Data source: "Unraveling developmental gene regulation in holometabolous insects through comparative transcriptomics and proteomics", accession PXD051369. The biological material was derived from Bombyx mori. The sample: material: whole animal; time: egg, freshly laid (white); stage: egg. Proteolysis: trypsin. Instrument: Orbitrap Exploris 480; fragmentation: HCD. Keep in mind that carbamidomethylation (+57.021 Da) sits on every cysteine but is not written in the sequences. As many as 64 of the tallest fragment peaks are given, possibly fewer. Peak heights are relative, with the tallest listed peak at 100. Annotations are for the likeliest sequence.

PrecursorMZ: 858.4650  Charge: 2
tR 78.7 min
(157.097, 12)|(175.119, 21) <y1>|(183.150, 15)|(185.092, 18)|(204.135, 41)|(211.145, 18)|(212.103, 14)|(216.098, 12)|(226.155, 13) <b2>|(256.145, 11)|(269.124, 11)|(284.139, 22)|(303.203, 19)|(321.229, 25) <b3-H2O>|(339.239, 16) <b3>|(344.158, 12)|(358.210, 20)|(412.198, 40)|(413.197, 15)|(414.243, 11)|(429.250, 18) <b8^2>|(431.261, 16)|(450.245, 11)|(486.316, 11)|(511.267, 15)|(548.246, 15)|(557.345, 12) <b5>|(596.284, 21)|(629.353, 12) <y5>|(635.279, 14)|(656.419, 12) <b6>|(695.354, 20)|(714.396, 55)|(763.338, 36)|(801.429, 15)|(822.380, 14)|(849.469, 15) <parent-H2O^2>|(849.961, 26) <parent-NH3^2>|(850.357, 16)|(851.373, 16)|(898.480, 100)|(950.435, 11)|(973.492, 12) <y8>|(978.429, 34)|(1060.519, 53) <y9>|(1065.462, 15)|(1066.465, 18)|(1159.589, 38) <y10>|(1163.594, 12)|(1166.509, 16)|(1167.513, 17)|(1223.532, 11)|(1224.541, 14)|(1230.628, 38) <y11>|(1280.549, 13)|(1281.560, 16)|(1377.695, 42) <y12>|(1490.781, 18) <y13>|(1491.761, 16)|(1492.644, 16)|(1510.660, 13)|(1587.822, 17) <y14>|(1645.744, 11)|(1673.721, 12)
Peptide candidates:
  KPLFAVSNTEGFLHR (almost certain, 99%)
PTMs: none
Calculated mass: 1714.9155 Da
Cleavages seen: 10 of 14
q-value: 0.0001
Precursor neutral mass: 1714.915 Da
Order not shown by the fragments: T9-E10, G11-H14